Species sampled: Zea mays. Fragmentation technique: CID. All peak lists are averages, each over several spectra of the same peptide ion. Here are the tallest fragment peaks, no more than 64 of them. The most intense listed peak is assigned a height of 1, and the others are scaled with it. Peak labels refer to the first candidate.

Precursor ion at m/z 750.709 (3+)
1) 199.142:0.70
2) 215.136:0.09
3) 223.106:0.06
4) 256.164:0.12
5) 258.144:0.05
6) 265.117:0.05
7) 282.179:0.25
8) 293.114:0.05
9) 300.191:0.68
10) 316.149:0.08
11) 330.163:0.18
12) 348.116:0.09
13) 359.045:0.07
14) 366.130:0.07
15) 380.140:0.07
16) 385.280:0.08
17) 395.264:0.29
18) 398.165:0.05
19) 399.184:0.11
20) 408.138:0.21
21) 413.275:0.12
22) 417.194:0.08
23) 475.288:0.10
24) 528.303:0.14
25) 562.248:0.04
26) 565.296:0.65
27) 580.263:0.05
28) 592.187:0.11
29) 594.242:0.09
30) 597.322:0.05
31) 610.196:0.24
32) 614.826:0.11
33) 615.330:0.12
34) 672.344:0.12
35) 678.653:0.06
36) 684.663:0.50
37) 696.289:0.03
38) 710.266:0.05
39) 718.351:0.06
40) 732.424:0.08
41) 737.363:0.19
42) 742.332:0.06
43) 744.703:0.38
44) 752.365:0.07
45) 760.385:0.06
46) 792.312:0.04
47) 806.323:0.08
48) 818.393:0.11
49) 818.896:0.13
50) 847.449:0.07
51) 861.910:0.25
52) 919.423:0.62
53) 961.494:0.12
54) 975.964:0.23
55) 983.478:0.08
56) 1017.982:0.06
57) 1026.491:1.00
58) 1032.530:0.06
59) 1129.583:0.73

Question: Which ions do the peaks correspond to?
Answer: 199.142 is b(2) | 215.136 is internal-TI | 258.144 is y(2)-NH3 | 265.117 is internal-YE-CO | 282.179 is b(3)-H2O | 293.114 is internal-YE | 300.191 is b(3) | 316.149 is internal-IDS | 330.163 is internal-TID | 348.116 is internal-DSY-H2O | 366.130 is internal-DSY | 380.140 is internal-SYE | 385.280 is a(4) | 395.264 is b(4)-H2O | 398.165 is internal-PAND | 408.138 is internal-YED | 413.275 is b(4) | 417.194 is internal-TIDS | 475.288 is y(4) | 528.303 is b(5) | 565.296 is y(10)^2 | 597.322 is b(6)-H2O | 614.826 is y(11)^2 | 615.330 is b(6) | 672.344 is y(12)^2 | 684.663 is y(18)^3 | 732.424 is y(6) | 744.703 is precursor-H2O^3 | 760.385 is b(7)-H2O | 818.393 is y(14)^2 | 818.896 is y(14)^2+i | 847.449 is y(7) | 861.910 is y(15)^2 | 919.423 is y(16)^2 | 961.494 is y(8) | 975.964 is y(17)^2 | 1017.982 is y(18)-NH3^2 | 1026.491 is y(18)^2 | 1032.530 is y(9) | 1129.583 is y(10)

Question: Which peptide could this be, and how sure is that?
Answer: VVTIDSYEDVPANDEKSLQK
Posterior probability: 99%
Also possible: none found